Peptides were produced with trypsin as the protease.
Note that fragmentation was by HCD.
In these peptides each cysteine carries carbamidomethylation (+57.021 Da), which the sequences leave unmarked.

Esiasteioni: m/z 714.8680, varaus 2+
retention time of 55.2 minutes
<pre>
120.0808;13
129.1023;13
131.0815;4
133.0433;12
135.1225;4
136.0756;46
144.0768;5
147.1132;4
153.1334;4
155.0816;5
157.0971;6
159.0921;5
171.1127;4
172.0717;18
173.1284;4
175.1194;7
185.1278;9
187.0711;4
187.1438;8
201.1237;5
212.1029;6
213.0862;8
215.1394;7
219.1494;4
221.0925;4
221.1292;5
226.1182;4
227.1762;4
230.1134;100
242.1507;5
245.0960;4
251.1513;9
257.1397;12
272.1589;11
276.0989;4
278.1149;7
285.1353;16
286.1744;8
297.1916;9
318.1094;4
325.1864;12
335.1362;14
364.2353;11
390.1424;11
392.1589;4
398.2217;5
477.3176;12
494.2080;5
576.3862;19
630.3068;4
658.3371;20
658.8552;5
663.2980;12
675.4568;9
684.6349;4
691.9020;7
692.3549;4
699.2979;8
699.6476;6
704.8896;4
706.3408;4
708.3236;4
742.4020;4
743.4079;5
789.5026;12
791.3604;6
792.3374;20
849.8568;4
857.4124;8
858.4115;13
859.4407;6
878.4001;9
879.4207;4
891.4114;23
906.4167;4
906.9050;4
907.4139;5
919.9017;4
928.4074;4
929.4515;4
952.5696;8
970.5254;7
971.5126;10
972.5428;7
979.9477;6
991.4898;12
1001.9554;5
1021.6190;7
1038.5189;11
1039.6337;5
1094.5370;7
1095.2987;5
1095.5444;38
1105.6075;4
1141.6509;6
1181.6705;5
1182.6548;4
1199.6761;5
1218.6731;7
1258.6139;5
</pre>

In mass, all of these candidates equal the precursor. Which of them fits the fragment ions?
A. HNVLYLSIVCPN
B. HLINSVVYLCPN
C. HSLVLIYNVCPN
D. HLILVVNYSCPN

HLILVVNYSCPN, listed as D.

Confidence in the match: 0.99
Annotated peaks: 230.1134: y2, 136.0756: immonium Y, 576.3862: b5, 477.3176: b4, 789.5026: b7, 133.0433: immonium C(cam), 390.1424: y3, 364.2353: b3, 251.1513: b2, 675.4568: b6, 213.0862: y2-NH3, 952.5696: b8, 212.1029: y2-H2O